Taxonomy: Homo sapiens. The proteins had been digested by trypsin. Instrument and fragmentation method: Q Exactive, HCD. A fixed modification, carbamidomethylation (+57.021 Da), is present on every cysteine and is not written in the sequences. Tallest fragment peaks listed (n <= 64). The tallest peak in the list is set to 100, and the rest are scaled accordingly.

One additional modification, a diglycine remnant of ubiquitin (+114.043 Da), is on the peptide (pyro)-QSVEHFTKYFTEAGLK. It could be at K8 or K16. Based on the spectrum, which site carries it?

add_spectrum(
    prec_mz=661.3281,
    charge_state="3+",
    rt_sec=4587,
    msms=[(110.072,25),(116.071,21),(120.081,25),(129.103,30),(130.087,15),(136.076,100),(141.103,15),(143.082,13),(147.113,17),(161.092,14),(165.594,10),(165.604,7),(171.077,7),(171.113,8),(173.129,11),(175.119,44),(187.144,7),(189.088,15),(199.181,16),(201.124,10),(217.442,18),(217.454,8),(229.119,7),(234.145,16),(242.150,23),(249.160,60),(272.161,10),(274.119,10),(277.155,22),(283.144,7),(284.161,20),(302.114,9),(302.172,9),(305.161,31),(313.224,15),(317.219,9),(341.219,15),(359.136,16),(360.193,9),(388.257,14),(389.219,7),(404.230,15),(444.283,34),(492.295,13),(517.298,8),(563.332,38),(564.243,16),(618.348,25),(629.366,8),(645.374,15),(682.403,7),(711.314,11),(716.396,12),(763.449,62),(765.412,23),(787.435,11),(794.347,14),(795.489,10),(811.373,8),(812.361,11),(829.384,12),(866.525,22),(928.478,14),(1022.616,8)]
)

The position is K8, as in (pyro)-QSVEHFTK(gg)YFTEAGLK. Evidence: y1 at 147.113, y6 at 618.348 and y7 at 765.412. Fits K8. Does not fit K16.

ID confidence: very strong
Fragment assignments: {"immonium Y": 136.076, "y1-H2O": 129.103, "immonium H": 110.072, "y6": 618.348, "immonium F": 120.081, "int. AGL": 242.150, "y7": 765.412, "y1": 147.113, "b5": 564.243, "y1-NH3": 130.087, "b7-H2O": 794.347, "y4": 388.257, "y8": 928.478, "b7": 812.361, "b6": 711.314, "y3": 317.219, "y5": 517.298, "a2": 171.077}